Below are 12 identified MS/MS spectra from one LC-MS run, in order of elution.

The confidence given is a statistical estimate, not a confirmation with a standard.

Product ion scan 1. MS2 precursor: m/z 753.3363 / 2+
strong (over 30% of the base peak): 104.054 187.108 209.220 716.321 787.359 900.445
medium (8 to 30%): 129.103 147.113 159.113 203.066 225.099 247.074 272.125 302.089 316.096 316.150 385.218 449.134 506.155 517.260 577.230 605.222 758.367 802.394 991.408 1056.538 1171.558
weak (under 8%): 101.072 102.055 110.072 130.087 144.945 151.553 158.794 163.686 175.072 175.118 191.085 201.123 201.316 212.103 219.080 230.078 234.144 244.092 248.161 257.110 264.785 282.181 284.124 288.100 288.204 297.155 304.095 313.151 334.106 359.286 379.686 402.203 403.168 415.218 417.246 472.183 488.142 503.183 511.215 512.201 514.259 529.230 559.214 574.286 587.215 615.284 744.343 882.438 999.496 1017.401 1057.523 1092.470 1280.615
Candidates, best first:
#1 DSMDGVIASDEHTK isolated at M+1 (99%)
PTMs: none
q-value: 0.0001
Precursor neutral mass: 1504.658 Da (M+1 peak)
Order taken from the database: D1-S2, S9-D10
Identified fragments: [(147.113, "y1"), (248.161, "y2"), (385.218, "y3"), (514.259, "y4"), (716.321, "y6"), (787.359, "y7"), (900.445, "y8"), (1056.538, "y10"), (1171.558, "y11"), (203.066, "b2"), (334.106, "b3"), (449.134, "b4"), (506.155, "b5"), (605.222, "b6"), (991.408, "b10"), (129.103, "y1-18"), (130.087, "y1-17"), (882.438, "y8-18"), (316.096, "b3-18"), (488.142, "b5-18"), (587.215, "b6-18"), (175.072, "a2"), (577.230, "a6"), (191.085, "internal-SM-28"), (219.080, "internal-SM"), (247.074, "internal-MD"), (272.125, "internal-DGV"), (304.095, "internal-MDG"), (102.055, "immonium E"), (104.054, "immonium M"), (110.072, "immonium H")]

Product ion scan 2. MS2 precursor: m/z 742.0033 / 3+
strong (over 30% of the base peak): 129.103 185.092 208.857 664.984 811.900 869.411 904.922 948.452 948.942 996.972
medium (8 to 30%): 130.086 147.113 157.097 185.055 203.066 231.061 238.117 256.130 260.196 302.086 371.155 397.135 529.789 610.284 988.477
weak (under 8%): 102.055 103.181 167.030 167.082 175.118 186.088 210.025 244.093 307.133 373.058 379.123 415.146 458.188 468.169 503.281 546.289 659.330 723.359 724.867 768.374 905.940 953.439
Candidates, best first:
#1 DDPSADSSSSTDAEKNINELK isolated at M+1 (99%)
PTMs: none
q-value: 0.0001
Precursor neutral mass: 2222.988 Da (M+1 peak)
Order taken from the database: S9-D12, A13-I17, N18-E19
Identified fragments: [(147.113, "y1"), (260.196, "y2"), (503.281, "y4"), (529.789, "y9(2+)"), (724.867, "y13(2+)"), (768.374, "y14(2+)"), (811.900, "y15(2+)"), (869.411, "y16(2+)"), (904.922, "y17(2+)"), (948.452, "y18(2+)"), (996.972, "y19(2+)"), (664.984, "y19(3+)"), (231.061, "b2"), (415.146, "b4"), (129.103, "y1-18"), (130.086, "y1-17"), (397.135, "b4-18"), (468.169, "b5-18"), (203.066, "a2"), (157.097, "internal-PS-28"), (167.082, "internal-PS-18"), (185.092, "internal-PS"), (238.117, "internal-PSA-18"), (244.093, "internal-NE"), (256.130, "internal-PSA"), (371.155, "internal-DPSA"), (458.188, "internal-PSADS"), (102.055, "immonium E")]

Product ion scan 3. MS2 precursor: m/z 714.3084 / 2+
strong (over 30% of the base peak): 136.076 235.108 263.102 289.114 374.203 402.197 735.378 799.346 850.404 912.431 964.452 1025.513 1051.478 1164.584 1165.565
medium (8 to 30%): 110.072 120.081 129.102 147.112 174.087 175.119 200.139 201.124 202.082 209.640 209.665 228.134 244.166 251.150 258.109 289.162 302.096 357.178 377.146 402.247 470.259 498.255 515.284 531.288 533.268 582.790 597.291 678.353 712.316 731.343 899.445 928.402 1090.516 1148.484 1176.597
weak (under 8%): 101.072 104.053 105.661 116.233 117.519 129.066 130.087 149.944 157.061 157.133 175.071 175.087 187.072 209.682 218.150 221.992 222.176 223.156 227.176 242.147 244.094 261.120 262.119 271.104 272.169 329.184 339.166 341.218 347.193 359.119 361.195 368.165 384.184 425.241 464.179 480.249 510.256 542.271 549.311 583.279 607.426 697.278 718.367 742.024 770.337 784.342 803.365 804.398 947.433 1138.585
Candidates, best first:
#1 DFNSNN[Deamidated]GFELNR (99%)
PTMs: deamidation on N6
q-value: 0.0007
Precursor neutral mass: 1426.602 Da
Order taken from the database: D1-F2
Identified fragments: [(175.119, "y1"), (289.162, "y2"), (402.247, "y3"), (531.288, "y4"), (678.353, "y5"), (735.378, "y6"), (850.404, "y7"), (964.452, "y8"), (1051.478, "y9"), (263.102, "b2"), (377.146, "b3"), (464.179, "b4"), (1148.484, "y10-17"), (235.108, "a2"), (339.166, "internal-ELN-18"), (357.178, "internal-ELN"), (120.081, "immonium F")]

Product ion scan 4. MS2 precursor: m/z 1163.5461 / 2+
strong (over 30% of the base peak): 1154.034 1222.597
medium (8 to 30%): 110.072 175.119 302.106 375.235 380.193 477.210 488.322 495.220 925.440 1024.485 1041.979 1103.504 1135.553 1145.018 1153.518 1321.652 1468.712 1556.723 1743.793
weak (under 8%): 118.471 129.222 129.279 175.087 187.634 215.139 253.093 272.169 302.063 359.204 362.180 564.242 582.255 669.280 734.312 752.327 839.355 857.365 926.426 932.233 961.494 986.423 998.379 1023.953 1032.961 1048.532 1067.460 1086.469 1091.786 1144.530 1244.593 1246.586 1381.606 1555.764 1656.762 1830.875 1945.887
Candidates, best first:
#1 ELHDSSTSFVSSSSQEELSLR isolated at M+1 (99%)
PTMs: none
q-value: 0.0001
Precursor neutral mass: 2325.078 Da (M+1 peak)
Order taken from the database: E1-L2, S14-E17, S19-L20
Identified fragments: [(175.119, "y1"), (375.235, "y3"), (488.322, "y4"), (961.494, "y8"), (1048.532, "y9"), (1135.553, "y10"), (1222.597, "y11"), (1321.652, "y12"), (1468.712, "y13"), (1555.764, "y14"), (1830.875, "y17"), (1945.887, "y18"), (1041.979, "y19(2+)"), (380.193, "b3"), (495.220, "b4"), (582.255, "b5"), (669.280, "b6"), (857.365, "b8"), (1103.504, "b10"), (1032.961, "y19-18(2+)"), (362.180, "b3-18"), (477.210, "b4-18"), (564.242, "b5-18"), (752.327, "b7-18"), (839.355, "b8-18"), (986.423, "b9-18"), (1067.460, "b20-17(2+)"), (215.139, "a2"), (1154.034, "precursor-18(2+)"), (253.093, "internal-HD"), (110.072, "immonium H")]

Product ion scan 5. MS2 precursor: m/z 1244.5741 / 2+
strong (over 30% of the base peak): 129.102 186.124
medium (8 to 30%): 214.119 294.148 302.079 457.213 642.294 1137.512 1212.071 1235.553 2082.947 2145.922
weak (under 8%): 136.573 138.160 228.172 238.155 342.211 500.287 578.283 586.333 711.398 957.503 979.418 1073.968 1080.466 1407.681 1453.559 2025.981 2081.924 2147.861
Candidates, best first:
#1 NVKPFSFTLEEDTSSYGQYM[Oxidation]K isolated at M+1 (90%)
PTMs: oxidation on M20
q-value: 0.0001
Precursor neutral mass: 2487.134 Da (M+1 peak)
Order taken from the database: N1-V2, P4-F5, S6-L9, E10-D12, S14-Y16, G17-Q18, M20-K21
Identified fragments: [(294.148, "y2"), (457.213, "y3"), (642.294, "y5"), (979.418, "y8"), (1080.466, "y9"), (1453.559, "y12"), (2145.922, "y18"), (1137.512, "y19(2+)"), (214.119, "b2"), (342.211, "b3"), (586.333, "b5"), (1407.681, "b12"), (129.102, "y1-18"), (2081.924, "y18-64"), (186.124, "a2"), (1212.071, "precursor-64(2+)"), (1235.553, "precursor-17(2+)"), (228.172, "internal-VK")]

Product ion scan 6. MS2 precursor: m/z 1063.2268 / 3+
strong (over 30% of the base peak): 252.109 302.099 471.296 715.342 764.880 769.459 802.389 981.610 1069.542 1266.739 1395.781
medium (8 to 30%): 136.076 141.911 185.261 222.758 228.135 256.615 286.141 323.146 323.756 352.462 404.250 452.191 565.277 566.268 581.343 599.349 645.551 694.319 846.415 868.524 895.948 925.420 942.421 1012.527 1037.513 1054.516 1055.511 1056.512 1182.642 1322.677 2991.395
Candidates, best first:
#1 GGTVVNAHHQELADVYVEN[Deamidated]GIIVAVQPNIK isolated at M+2 (90%)
PTMs: deamidation on N19
Precursor neutral mass: 3186.659 Da (M+2 peak)
Order taken from the database: G1-D14, N19-I21, A24-V25, P27-K30
Identified fragments: [(471.296, "y4"), (599.349, "y5"), (769.459, "y7"), (868.524, "y8"), (981.610, "y9"), (1266.739, "y12"), (1395.781, "y13"), (715.342, "b14(2+)"), (764.880, "b15(2+)"), (846.415, "b16(2+)"), (895.948, "b17(2+)"), (228.135, "internal-VQ"), (286.141, "internal-ADV"), (302.099, "internal-EN[Deamidated]G"), (323.146, "internal-NAH"), (136.076, "immonium Y")]

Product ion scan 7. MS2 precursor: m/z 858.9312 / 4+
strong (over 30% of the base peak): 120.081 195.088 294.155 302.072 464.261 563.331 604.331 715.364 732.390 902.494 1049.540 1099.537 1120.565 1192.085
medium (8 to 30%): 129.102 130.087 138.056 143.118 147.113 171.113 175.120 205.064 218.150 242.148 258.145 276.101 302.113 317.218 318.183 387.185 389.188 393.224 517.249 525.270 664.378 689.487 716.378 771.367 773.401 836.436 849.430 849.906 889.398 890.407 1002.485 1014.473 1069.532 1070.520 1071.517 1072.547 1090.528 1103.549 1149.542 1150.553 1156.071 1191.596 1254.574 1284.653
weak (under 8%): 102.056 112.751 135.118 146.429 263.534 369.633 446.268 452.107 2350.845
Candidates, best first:
#1 GHVVAVTGDGTNDAPALHEADIGLAM[Oxidation]GIQGTEVAK isolated at M+2 (99%)
PTMs: oxidation on M26
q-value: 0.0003
Precursor neutral mass: 3431.696 Da (M+2 peak)
Order taken from the database: G1-H2, G8-D9, G10-D21, I22-G23, G27-I28, G30-T31
Identified fragments: [(147.113, "y1"), (218.150, "y2"), (317.218, "y3"), (446.268, "y4"), (604.331, "y6"), (732.390, "y7"), (902.494, "y9"), (1049.540, "y10"), (525.270, "y10(2+)"), (1120.565, "y11"), (195.088, "b2"), (294.155, "b3"), (393.224, "b4"), (464.261, "b5"), (563.331, "b6"), (664.378, "b7"), (836.436, "b9"), (1014.473, "b21(2+)"), (1099.537, "b23(2+)"), (1156.071, "b24(2+)"), (1191.596, "b25(2+)"), (129.102, "y1-18"), (130.087, "y1-17"), (715.364, "y7-17"), (1103.549, "y11-17"), (1090.528, "b12-18"), (143.118, "internal-VA-28"), (171.113, "internal-VA"), (205.064, "internal-M[Oxidation]G"), (242.148, "internal-IQ"), (258.145, "internal-VTG"), (276.101, "internal-AM[Oxidation]G"), (387.185, "internal-GTEV"), (389.188, "internal-GLAM[Oxidation]"), (102.056, "immonium E")]

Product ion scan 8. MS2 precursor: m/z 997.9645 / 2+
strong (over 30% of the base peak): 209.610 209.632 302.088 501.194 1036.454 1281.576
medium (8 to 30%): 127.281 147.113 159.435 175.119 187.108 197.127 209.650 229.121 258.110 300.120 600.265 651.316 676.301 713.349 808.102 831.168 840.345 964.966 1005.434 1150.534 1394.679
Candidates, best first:
#1 NEQEVIMEELQSAM[Oxidation]AQK isolated at M+1 (90%)
PTMs: oxidation on M14
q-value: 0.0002
Precursor neutral mass: 1993.914 Da (M+1 peak)
Order taken from the database: N1-E4, E8-Q11, S12-Q16
Identified fragments: [(147.113, "y1"), (651.316, "y6"), (1150.534, "y10"), (1281.576, "y11"), (1394.679, "y12"), (501.194, "b4"), (600.265, "b5"), (713.349, "b6")]

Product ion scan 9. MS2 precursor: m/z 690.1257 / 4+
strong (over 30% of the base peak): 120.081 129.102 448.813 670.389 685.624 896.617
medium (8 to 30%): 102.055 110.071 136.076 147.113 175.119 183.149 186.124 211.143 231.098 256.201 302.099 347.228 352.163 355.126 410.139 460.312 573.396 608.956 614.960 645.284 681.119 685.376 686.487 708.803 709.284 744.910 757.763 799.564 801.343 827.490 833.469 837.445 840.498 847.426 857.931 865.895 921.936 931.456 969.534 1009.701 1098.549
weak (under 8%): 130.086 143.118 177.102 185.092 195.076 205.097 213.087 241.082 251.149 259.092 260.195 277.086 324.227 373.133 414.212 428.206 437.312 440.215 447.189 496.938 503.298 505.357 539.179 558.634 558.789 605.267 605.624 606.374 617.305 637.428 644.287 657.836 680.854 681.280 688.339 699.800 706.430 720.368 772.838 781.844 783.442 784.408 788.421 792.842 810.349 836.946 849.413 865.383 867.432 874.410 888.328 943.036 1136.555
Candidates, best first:
#1 EENIHLHTEDSEQGKLPLLILSLK isolated at M+1 (99%)
PTMs: none
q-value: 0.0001
Precursor neutral mass: 2756.474 Da (M+1 peak)
Order taken from the database: H5-E9, D10-Q13
Identified fragments: [(147.113, "y1"), (260.195, "y2"), (347.228, "y3"), (460.312, "y4"), (573.396, "y5"), (686.487, "y6"), (799.564, "y7"), (896.617, "y8"), (448.813, "y8(2+)"), (1009.701, "y9"), (505.357, "y9(2+)"), (827.490, "y15(2+)"), (757.763, "y20(3+)"), (833.469, "y22(3+)"), (259.092, "b2"), (373.133, "b3"), (781.844, "b13(2+)"), (810.349, "b14(2+)"), (129.102, "y1-18"), (130.086, "y1-17"), (241.082, "b2-18"), (355.126, "b3-18"), (605.267, "b5-18"), (428.206, "b7-18(2+)"), (644.287, "b11-18(2+)"), (708.803, "b12-18(2+)"), (772.838, "b13-18(2+)"), (801.343, "b14-18(2+)"), (865.383, "b15-18(2+)"), (865.895, "b15-17(2+)"), (921.936, "b16-18(2+)"), (102.055, "a1"), (231.098, "a2"), (685.376, "precursor-18(4+)"), (685.624, "precursor-17(4+)"), (183.149, "internal-LP-28"), (186.124, "internal-GK"), (211.143, "internal-LP"), (251.149, "internal-IH"), (324.227, "internal-LPL"), (437.312, "internal-LPLL"), (637.428, "internal-PLLILS"), (110.071, "immonium H")]

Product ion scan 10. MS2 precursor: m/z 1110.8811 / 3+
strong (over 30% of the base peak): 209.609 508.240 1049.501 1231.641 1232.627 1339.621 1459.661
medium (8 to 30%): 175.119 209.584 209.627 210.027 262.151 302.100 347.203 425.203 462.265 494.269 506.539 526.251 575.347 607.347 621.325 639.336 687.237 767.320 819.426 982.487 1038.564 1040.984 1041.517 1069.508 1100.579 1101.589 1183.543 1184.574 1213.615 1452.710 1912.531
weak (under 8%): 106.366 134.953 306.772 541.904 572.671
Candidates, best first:
#1 KLESVQSNITMPPTETIFENSYEDLSLSR isolated at M+2 (90%)
PTMs: none
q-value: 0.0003
Precursor neutral mass: 3329.621 Da (M+2 peak)
Order taken from the database: K1-T10, P12-I17, F18-E19, E23-D24, S26-L27
Identified fragments: [(175.119, "y1"), (262.151, "y2"), (462.265, "y4"), (575.347, "y5"), (819.426, "y7"), (982.487, "y8"), (1069.508, "y9"), (1183.543, "y10"), (1459.661, "y12"), (1049.501, "y18(2+)"), (1100.579, "b10"), (1231.641, "b11"), (526.251, "y9-18(2+)"), (1040.984, "y18-17(2+)"), (1213.615, "b11-18"), (425.203, "internal-PPTE"), (639.336, "internal-PPTETI"), (1101.589, "b10+i")]

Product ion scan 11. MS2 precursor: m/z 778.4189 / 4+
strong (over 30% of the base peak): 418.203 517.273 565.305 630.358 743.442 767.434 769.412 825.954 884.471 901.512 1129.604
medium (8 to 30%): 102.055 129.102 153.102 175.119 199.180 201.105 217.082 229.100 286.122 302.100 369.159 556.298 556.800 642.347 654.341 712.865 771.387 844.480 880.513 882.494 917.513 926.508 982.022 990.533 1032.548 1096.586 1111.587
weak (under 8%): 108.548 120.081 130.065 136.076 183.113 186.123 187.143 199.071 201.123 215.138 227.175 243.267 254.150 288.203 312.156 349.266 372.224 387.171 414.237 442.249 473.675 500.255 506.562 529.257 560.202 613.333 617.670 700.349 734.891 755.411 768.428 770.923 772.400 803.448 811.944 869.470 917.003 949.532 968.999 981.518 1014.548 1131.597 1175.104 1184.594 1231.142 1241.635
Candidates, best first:
#1 GKVEDIELPEKADILISEPMGTLLVNER isolated at M+2 (99%)
PTMs: none
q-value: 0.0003
Precursor neutral mass: 3109.646 Da (M+2 peak)
Order taken from the database: G1-K2, V3-E4, E10-D13, N26-E27
Identified fragments: [(175.119, "y1"), (418.203, "y3"), (517.273, "y4"), (630.358, "y5"), (743.442, "y6"), (372.224, "y6(2+)"), (844.480, "y7"), (901.512, "y8"), (1032.548, "y9"), (1129.604, "y10"), (565.305, "y10(2+)"), (186.123, "b2"), (414.237, "b4"), (529.257, "b5"), (642.347, "b6"), (771.387, "b7"), (884.471, "b8"), (981.518, "b9"), (712.865, "b13(2+)"), (769.412, "b14(2+)"), (825.954, "b15(2+)"), (882.494, "b16(2+)"), (617.670, "b17(3+)"), (990.533, "b18(2+)"), (613.333, "y5-17"), (442.249, "y8-18(2+)"), (1014.548, "y9-18"), (1111.587, "y10-18"), (556.298, "y10-18(2+)"), (917.003, "b17-18(2+)"), (982.022, "b18-17(2+)"), (1175.104, "b22-17(2+)"), (1231.142, "b23-18(2+)"), (183.113, "internal-IS-18"), (187.143, "internal-TL-28"), (199.071, "internal-SE-18"), (199.180, "internal-IL-28"), (201.105, "internal-PM-28"), (201.123, "internal-IS"), (215.138, "internal-TL"), (217.082, "internal-SE"), (227.175, "internal-IL"), (229.100, "internal-PM"), (286.122, "internal-PMG"), (387.171, "internal-PMGT"), (500.255, "internal-PMGTL"), (654.341, "internal-PEKADI"), (102.055, "immonium E"), (556.800, "y10-18(2+)+i")]

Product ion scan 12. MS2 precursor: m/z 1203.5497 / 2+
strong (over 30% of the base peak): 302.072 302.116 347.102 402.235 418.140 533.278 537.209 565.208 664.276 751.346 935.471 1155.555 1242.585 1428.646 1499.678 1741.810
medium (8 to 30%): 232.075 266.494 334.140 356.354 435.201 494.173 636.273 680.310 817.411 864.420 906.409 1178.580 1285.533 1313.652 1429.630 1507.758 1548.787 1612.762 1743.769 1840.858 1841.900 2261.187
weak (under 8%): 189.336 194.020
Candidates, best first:
#1 AC[Carbamidomethyl]DAFVELADASGYALAM[Oxidation]MPSAK isolated at M+1 (98%)
PTMs: carbamidomethylation on C2 and oxidation on M18
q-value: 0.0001
Precursor neutral mass: 2405.085 Da (M+1 peak)
Order taken from the database: A1-C2, D10-A11, G13-Y14, A15-L16, P20-K23
Identified fragments: [(402.235, "y4"), (533.278, "y5"), (680.310, "y6"), (751.346, "y7"), (935.471, "y9"), (1155.555, "y11"), (1242.585, "y12"), (1428.646, "y14"), (1499.678, "y15"), (1612.762, "y16"), (1741.810, "y17"), (232.075, "b2"), (347.102, "b3"), (418.140, "b4"), (565.208, "b5"), (664.276, "b6"), (906.409, "b8"), (1178.580, "y12-64"), (537.209, "a5"), (334.140, "internal-DAF"), (494.173, "internal-C[Carbamidomethyl]DAF")]

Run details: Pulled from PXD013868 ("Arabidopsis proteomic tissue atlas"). Sample from Arabidopsis thaliana. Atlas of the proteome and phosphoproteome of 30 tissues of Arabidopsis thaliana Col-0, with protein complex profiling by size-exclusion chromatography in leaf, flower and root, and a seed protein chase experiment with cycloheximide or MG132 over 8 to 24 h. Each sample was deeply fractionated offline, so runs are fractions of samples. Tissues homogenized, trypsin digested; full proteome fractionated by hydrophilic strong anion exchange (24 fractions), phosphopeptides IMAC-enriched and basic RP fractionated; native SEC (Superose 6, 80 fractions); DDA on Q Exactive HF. Sample details: strain: Columbia-0; genotype: wild type. Cleavage enzyme: trypsin. Spectra were recorded on Q Exactive HF using HCD fragmentation.